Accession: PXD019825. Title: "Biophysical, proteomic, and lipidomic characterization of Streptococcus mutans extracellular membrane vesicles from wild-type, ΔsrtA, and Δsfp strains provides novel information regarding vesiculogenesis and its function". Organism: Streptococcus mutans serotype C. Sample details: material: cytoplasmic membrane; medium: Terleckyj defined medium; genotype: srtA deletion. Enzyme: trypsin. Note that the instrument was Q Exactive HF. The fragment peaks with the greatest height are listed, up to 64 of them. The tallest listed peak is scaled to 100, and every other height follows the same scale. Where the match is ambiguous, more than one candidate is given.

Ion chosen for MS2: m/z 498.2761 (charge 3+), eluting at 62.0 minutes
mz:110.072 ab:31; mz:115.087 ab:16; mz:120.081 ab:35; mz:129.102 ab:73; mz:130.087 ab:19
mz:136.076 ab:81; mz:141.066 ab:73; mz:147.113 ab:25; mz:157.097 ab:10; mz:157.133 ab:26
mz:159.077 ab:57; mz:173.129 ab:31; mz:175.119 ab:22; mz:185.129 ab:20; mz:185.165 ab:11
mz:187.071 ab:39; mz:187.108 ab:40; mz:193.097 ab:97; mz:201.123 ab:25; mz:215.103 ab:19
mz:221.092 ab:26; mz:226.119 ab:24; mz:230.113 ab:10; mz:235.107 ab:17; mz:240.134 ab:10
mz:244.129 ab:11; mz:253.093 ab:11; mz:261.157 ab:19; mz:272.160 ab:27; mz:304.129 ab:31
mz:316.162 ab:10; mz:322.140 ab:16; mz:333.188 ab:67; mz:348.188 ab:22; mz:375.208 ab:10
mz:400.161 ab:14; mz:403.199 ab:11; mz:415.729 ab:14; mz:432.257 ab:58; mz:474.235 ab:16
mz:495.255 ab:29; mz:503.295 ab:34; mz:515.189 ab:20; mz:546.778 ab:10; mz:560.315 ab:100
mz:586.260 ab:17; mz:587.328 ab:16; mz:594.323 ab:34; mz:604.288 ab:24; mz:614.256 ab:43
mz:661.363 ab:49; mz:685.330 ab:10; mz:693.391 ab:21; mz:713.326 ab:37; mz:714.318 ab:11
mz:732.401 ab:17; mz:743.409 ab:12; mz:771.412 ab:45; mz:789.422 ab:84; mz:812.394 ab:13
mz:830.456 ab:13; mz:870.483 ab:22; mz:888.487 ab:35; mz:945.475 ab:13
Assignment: GYTVAIVGATGAVGTR
Chance of being right: 99%
Chemical formula: C65H109N19O21
Monoisotopic mass: 1491.8045 Da
Precursor mass error: +1.3 ppm
Matched intensity: 63%
Backbone bonds with an ion: 11 of 15
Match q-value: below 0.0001
Protein's organism: Streptococcus mutans
Interpreted peaks:
560.315 → y6
193.097 → a2
789.422 → y9
136.076 → immonium Y
129.102 → int(VG-CO)
141.066 → int(TG-H2O)
333.188 → y3
432.257 → y4
159.077 → int(TG)
661.363 → y7
771.412 → y9-H2O
888.487 → y10
503.295 → y5
173.129 → int(TV-CO)
304.129 → b3-H2O
272.160 → int(TVA)
221.092 → b2
157.133 → int(AI-CO)
201.123 → int(TV)
175.119 → y1
870.483 → y10-H2O
185.129 → int(AI)
732.401 → y8
474.235 → b5-H2O
322.140 → b3
743.409 → b8-H2O
403.199 → b4-H2O
230.113 → int(GAT)
316.162 → y3-NH3
157.097 → int(VG)
Probably mixed in: ADVDFDHVVFSNK (3+), giving y1 147.113, b2 187.071, y2 261.157, y3 348.188, y4 495.255, y5 594.323, y6 693.391, y7 830.456, y8 945.475